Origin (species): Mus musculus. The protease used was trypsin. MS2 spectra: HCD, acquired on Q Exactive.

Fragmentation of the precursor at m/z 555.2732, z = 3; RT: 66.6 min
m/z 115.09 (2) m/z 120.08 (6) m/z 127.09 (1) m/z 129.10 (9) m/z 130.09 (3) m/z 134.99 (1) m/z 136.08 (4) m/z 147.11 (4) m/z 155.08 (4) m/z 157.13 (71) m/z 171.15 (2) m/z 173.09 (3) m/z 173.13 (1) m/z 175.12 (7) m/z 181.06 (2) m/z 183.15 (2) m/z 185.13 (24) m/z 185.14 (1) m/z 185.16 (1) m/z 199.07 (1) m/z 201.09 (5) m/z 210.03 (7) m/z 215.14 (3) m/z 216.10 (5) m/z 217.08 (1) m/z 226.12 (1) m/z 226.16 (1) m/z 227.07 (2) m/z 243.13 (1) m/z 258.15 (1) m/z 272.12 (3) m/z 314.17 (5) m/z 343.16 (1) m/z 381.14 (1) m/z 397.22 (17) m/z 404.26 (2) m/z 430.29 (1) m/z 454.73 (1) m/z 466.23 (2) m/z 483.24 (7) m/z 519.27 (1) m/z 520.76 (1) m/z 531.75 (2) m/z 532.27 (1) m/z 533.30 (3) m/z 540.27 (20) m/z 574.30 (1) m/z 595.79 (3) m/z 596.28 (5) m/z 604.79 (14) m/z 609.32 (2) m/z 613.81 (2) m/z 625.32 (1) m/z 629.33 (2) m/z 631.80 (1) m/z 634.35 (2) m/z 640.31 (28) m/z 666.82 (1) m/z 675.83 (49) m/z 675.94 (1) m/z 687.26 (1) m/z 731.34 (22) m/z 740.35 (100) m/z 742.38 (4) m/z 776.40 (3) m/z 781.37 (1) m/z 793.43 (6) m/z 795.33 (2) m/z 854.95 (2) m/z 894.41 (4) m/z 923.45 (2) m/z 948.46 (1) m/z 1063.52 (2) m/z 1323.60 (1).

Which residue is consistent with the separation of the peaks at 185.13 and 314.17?
The spacing comes out at 129.04. That corresponds to glutamate (E), residue mass 129.04.

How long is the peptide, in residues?
Its length is 15 residues.

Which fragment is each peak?
imm F (120.08); a2 (157.13); int EA-CO (173.09); y1 (175.12); b2 (185.13); int SE-H2O (199.07); int EA (201.09); int IE-CO (215.14); int SE (217.08); int IE (243.13); int EAA (272.12); b3 (314.17); y6^2 (397.22); y3 (430.29); y7^2 (454.73); y8^2 (483.24); y9-NH3^2 (531.75); y9^2 (540.27); y10-H2O^2 (595.79); y10^2 (604.79); y5-NH3 (629.33); y11-NH3^2 (631.80); y11^2 (640.31); y12-H2O^2 (666.82); y12^2 (675.83); y13-H2O^2 (731.34); y13^2 (740.35); y6-NH3 (776.40); y6 (793.43); y8-NH3 (948.46)

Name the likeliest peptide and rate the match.
AIEAAENGDFSEVRR
Conf.: confident

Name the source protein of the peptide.
Protein adenylyltransferase SelO, mitochondrial (Selenoo, Q9DBC0), residues 605 to 619.

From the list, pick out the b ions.
b2 and b3.